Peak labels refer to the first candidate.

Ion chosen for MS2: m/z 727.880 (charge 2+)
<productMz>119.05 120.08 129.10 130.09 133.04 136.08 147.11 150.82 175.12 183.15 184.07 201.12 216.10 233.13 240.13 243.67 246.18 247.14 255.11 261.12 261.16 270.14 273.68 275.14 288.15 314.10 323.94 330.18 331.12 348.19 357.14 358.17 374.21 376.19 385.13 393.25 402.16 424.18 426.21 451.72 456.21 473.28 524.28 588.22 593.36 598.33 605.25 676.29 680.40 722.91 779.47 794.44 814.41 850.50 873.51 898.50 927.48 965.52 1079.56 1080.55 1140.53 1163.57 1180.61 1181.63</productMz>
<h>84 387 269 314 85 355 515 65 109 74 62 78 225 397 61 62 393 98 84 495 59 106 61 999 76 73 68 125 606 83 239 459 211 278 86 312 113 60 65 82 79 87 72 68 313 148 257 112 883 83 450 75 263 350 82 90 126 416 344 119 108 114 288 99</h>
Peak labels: 147.11 y1 | 246.18 y2 | 393.25 y3 | 593.36 y5 | 680.40 y6 | 779.47 y7 | 850.50 y8 | 965.52 y9 | 1079.56 y10 | 1180.61 y11 | 275.14 b2 | 376.19 b3 | 605.25 b5 | 676.29 b6 | 129.10 y1-H2O | 130.09 y1-NH3 | 358.17 b3-H2O | 588.22 b5-NH3 | 247.14 a2 | 348.19 a3 | 201.12 internal VT | 216.10 internal TN | 261.16 internal LF | 270.14 internal SSL-H2O | 288.15 internal SSL | 331.12 internal TND | 402.16 internal TNDA | 120.08 imm(F)
Putative peptide: [+27.9949]-FVTNDAVSSLFVK, moderate, 75% / other, very low, 25%

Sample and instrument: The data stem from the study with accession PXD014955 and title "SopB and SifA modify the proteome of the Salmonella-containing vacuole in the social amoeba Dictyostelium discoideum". Species in the dataset: Dictyostelium discoideum and Salmonella enterica subsp. enterica serovar Typhimurium str. 14028S. Conditions of this sample: fraction: gel slice 5. For digestion, trypsin was used. The instrument in this experiment was Q Exactive; ions were fragmented by HCD.